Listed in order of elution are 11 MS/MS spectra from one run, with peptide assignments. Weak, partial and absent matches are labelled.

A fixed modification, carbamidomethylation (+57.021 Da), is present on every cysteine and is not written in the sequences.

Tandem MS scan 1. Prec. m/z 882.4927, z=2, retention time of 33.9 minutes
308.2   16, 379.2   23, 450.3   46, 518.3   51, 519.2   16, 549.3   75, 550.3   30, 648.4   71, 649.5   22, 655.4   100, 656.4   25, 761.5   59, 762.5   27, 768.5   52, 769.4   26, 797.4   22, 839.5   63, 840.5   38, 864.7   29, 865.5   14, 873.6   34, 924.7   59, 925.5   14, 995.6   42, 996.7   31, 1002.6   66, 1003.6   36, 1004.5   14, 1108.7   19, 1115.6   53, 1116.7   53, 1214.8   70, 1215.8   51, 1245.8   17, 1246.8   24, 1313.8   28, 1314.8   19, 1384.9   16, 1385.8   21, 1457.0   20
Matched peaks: y4 518.3 | y5 +H 655.4 | y6 +I 768.5 | y7 +A 839.5 | y8 +Y 1002.6 | y9 +L 1115.6 | y10 +V 1214.8 | y11 +V 1313.8 | y12 +A 1384.9 | b3 +AVH 308.2 | b4 +A 379.2 | b5 +A 450.3 | b6 +V 549.3 | b7 +V 648.4 | b8 +L 761.5 | b9 +Y 924.7 | b10 +A 995.6 | b11 +I 1108.7 | b12 +H 1245.8 | y4 M+1 519.2 | b6 M+1 550.3 | b7 M+1 649.5 | y5 M+1 656.4 | b8 M+1 762.5 | y6 M+1 769.4 | y7 M+1 840.5 | b9 M+1 925.5 | b10 M+1 996.7 | y8 M+1 1003.6 | y10 M+1 1215.8 | y11 M+1 1314.8
Proposed peptide: AVHAAVVLYAIHQQSR selected as M+1
Match confidence: 95%

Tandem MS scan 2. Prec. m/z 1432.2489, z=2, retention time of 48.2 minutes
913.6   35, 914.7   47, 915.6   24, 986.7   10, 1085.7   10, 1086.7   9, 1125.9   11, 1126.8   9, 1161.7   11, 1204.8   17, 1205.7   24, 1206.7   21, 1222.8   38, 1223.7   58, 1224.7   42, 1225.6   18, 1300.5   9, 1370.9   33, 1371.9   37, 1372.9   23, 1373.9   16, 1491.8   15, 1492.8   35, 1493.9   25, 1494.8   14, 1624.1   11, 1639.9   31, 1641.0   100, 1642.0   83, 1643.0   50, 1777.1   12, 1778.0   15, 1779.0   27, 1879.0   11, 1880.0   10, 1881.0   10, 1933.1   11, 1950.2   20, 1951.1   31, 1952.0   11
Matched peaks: y8 914.7 | y13 1371.9 | y16 +PGD 1641.0 | y17 +H 1778.0 | y18 +T 1879.0 | y19 +A 1950.2 | b7 913.6 | b9 +AT 1085.7 | b10 +H 1222.8 | b13 +PGD 1491.8 | y19-NH3 1933.1 | b10-H2O 1204.8 | b10-NH3 1205.7 | y8 M+1 915.6 | b10-NH3 M+1 1206.7 | y13 M+1 1372.9 | y16 M+1 1642.0 | y18 M+1 1880.0
Proposed peptide: KHIIEEYATHPGDTGSPDVQ[+0.9840]IALLTR selected as M+1
Match confidence: 65%
Close rivals: KHIIEEYATHPGDTGSPDVQIALLTR selected as M+2 (25%)
The extra dalton could be deamidation or an isotope peak.

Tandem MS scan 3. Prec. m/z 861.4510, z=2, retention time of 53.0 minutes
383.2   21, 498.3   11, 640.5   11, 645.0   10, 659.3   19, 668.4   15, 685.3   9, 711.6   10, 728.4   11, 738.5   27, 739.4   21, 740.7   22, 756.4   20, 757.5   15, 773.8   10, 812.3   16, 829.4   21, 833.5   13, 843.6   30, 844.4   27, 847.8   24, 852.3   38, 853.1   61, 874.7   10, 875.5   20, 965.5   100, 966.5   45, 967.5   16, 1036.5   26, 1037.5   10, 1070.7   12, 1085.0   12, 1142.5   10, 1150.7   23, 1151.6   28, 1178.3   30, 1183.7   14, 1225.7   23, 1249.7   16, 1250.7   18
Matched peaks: y9 965.5 | y10 +A 1036.5 | y11 +N 1150.7 | y12 +V 1249.7 | b7 685.3 | b8 +A 756.4 | b7-NH3 668.4 | b8-H2O 738.5 | prec-H2O++ 852.3 | y9 M+1 966.5 | y10 M+1 1037.5
Proposed peptide: TGLSIVNAPGTIDSGYR selected as M+1
Match confidence: 90%

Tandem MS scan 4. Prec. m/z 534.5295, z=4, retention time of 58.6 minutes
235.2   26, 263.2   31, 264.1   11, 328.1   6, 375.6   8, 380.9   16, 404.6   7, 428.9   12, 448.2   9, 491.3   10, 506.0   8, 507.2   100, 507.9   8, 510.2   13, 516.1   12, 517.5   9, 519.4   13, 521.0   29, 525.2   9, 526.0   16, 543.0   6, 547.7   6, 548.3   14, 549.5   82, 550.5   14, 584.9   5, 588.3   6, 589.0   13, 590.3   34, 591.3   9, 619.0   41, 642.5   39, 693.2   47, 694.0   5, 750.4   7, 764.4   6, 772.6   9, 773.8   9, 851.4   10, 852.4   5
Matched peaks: y10++ 521.0 | y11++ +G 549.5 | y12++ +W 642.5 | y12+++ 428.9 | y13++ +T 693.2 | b2 +YV 263.2 | b4 +DL 491.3 | b5 +V 590.3 | b6 +C 750.4 | b7 +T 851.4 | b8++ +W 519.4 | b9++ +G 547.7 | a2 235.2 | b5 M+1 591.3 | b7 M+1 852.4
Proposed peptide: YVDLVCTWGPALLGHAHPK selected as M+1
Match confidence: 99%

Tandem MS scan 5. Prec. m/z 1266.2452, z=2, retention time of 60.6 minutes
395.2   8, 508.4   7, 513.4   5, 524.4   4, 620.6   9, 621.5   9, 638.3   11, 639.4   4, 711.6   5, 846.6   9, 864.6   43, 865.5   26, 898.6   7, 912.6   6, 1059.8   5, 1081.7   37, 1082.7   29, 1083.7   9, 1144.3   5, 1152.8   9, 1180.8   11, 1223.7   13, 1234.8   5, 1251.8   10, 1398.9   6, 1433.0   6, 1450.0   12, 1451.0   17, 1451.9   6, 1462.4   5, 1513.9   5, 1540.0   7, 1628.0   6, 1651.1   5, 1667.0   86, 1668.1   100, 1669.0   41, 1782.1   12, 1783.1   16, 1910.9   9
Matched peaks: y10 1081.7 | y11 +V 1180.8 | y12 +A 1251.8 | y13 +F 1398.9 | y16 +PGN 1667.0 | y17 +D 1782.1 | y22++ 1152.8 | b5 508.4 | b6 +L 621.5 | b8 +KD 864.6 | b14 1450.0 | y12-NH3 1234.8 | b8-H2O 846.6 | b14-NH3 1433.0 | b8 M+1 865.5 | y10 M+1 1082.7 | y16 M+1 1668.1 | y17 M+1 1783.1
Proposed peptide: LLPLALKDPGNFAVPSPITSVRPK selected as M+1
Match confidence: 80%
Close rivals: LLPLALKDPGN[+0.9840]FAVPSPITSVRPK (10%)
The extra dalton could be deamidation or an isotope peak.

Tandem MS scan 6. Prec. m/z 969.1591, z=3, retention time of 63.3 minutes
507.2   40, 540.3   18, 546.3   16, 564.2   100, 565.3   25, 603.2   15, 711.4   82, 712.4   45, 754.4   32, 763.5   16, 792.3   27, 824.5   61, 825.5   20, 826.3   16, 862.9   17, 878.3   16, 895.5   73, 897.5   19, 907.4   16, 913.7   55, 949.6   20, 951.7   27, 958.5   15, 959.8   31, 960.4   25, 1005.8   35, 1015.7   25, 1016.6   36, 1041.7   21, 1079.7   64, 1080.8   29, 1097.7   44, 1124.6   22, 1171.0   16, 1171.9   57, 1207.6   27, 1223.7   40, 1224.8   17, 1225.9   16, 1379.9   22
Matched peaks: y5 507.2 | y6 +G 564.2 | y7 +F 711.4 | y8 +L 824.5 | y9 +A 895.5 | y11 +IA 1079.7 | y13 +GA 1207.6 | b5 540.3 | b10 1124.6 | b11 +V 1223.7 | b14++ +SSQ 763.5 | b15++ +G 792.3 | b17++ +DG 878.3 | b18++ +A 913.7 | b20++ +IA 1005.8 | b22++ +AL 1097.7 | b23++ +F 1171.0 | y6-H2O 546.3 | y10-NH3 949.6 | b7 or y16++ 754.4 | y15 or b13-H2O 1379.9 | y6 M+1 565.3 | y7 M+1 712.4 | y8 M+1 825.5 | y11 M+1 1080.8 | b11 M+1 1224.8
Proposed peptide: MGTLHVDKELVSSQGDGAIAALFGSASSR selected as M+1
Match confidence: 98%

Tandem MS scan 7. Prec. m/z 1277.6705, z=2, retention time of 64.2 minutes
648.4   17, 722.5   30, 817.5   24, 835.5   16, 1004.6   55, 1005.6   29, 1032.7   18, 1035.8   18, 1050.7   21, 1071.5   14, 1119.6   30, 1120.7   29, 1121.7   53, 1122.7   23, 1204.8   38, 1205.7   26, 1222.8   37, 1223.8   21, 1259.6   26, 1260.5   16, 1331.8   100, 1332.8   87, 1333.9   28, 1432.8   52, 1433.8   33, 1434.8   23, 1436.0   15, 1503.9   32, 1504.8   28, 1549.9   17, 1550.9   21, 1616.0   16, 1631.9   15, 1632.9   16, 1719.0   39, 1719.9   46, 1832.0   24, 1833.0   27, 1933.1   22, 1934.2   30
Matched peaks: y6 648.4 | y10 1004.6 | y11 +D 1119.6 | y13 +PD 1331.8 | y14 +T 1432.8 | y15 +A 1503.9 | y16 +Q 1631.9 | y17 +S 1719.0 | y18 +L 1832.0 | y19 +T 1933.1 | y20++ +H 1035.8 | y21++ +A 1071.5 | b7 722.5 | b8 +L 835.5 | b10 +SQ 1050.7 | b11 +A 1121.7 | b12 +T 1222.8 | b15 +PDD 1549.9 | b8-H2O 817.5 | b10-H2O 1032.7 | b12-H2O 1204.8 | y10 M+1 1005.6 | b11 M+1 1122.7 | b12 M+1 1223.8 | y13 M+1 1332.8 | y14 M+1 1433.8 | y15 M+1 1504.8 | y16 M+1 1632.9 | y17 M+1 1719.9 | y18 M+1 1833.0 | y19 M+1 1934.2
Proposed peptide: TVLVAHTLSQATPDDAATLTAMLGR selected as M+1
Match confidence: 99%

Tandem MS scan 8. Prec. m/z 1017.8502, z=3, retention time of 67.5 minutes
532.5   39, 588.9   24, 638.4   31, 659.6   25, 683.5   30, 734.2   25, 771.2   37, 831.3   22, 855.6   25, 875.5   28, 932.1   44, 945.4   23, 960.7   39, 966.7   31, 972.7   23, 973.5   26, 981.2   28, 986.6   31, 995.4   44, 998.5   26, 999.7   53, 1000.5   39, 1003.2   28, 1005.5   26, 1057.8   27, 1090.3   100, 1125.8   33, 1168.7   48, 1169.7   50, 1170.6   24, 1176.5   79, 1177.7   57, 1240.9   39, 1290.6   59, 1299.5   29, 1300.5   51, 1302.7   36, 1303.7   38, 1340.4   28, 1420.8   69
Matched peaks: y9 966.7 | y11++ +PL 588.9 | y12++ +V 638.4 | y16++ 875.5 | y17++ +L 932.1 | y18++ +G 960.7 | y20++ +VC 1090.3 | y21++ +A 1125.8 | y23++ +ET 1240.9 | y24++ +V 1290.6 | b11 972.7 | b14 +CGL 1302.7 | y11 or y22++ 1176.5
Proposed peptide: SGAGTVVETAVCGLPTIYVPLPHGN[+0.9840]GEQAR
Match confidence: 75%
Close rivals: SGAGTVVETAVCGLPTIYVPLPHGNGEQ[+0.9840]AR (5%)
Positional isomers that this scan does not fully resolve.

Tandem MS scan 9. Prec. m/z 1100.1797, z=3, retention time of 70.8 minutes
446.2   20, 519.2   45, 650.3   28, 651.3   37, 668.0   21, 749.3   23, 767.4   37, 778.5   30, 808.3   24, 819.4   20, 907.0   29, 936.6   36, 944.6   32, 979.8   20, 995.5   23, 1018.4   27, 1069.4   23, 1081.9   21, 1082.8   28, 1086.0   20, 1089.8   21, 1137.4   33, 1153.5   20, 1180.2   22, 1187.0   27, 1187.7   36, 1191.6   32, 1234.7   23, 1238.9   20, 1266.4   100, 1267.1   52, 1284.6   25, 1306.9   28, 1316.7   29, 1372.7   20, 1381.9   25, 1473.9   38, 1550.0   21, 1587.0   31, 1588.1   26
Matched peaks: y4 446.2 | y17++ 936.6 | y20++ +CQL 1137.4 | y21++ +T 1187.7 | y23++ +SA 1266.4 | y25++ +MV 1381.9 | b5 668.0 | b6 +V 767.4 | b17++ 944.6 | y25-H2O++ 1372.7 | b4-H2O 519.2 | b5-H2O 650.3 | b6-H2O 749.3
Proposed peptide: EYEDMVSATCQLSGGLM[+15.9949]SNHLVN[+0.9840]WLTPTK
Match confidence: 55%
Close rivals: EYEDMVSATCQLSGGLM[+15.9949]SN[+0.9840]HLVNWLTPTK (35%)

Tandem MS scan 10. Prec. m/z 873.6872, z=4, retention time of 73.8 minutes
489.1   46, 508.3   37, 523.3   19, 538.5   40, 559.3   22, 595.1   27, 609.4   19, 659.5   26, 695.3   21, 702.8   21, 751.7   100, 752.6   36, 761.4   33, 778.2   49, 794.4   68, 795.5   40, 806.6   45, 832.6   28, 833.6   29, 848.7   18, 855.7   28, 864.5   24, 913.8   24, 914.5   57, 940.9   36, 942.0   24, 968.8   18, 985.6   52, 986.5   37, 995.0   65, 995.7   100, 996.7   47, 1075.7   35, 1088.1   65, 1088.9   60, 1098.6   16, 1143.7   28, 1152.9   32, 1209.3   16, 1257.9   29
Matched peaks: y5 559.3 | y16++ 855.7 | y17++ +D 913.8 | y17+++ 609.4 | y18++ +Y 995.0 | y19++ +W 1088.1 | b7 695.3 | b8 +V 794.4 | b11 +PLA 1075.7 | b11++ 538.5 | b12++ +I 595.1 | b15++ +QWY 833.6 | b18++ +DVG 968.8 | b23++ 1257.9 | b17++ or b26+++ 940.9 | b8 M+1 795.5
Proposed peptide: AGCHVVAVPLAIQWYDVGSFETLAPHLPDDGR selected as M+1
Match confidence: 85%
Close rivals: AGCHVVAVPLAIQ[+0.9840]WYDVGSFETLAPHLPDDGR (5%)
The extra dalton could be deamidation or an isotope peak.

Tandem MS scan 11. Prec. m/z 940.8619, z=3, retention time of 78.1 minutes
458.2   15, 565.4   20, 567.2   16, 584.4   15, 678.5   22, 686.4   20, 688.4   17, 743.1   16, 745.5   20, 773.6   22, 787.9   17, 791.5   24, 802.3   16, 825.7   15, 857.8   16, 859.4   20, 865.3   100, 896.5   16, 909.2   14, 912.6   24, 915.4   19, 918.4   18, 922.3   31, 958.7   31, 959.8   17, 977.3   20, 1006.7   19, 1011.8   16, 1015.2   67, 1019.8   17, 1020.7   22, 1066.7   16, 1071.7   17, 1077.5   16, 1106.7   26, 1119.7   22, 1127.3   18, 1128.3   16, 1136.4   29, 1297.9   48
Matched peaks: y6 686.4 | y14++ 857.8 | y15++ +D 915.4 | y16++ +S 958.7 | y17++ +L 1015.2 | y18++ +I 1071.7 | y22+++ 865.3 | b6 678.5 | b7 +I 791.5 | b10 +LSD 1106.7 | b7-H2O 773.6
Proposed peptide: LLPILQILSDWQQHDPHVLVEGLR selected as M+1
Match confidence: 75%
Close rivals: LLPILQILSDWQQ[+0.9840]HDPHVLVEGLR (5%); LLPILQILSDWQ[+0.9840]QHDPHVLVEGLR (5%)
The extra dalton could be deamidation or an isotope peak.

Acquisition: Organism of origin: Cutibacterium granulosum DSM 20700. Protein digestion was performed with trypsin. The fragmentation method was CID, and the measurements were made on Orbitrap Fusion Lumos. Fragment masses are of low resolution, good to about 0.5 m/z.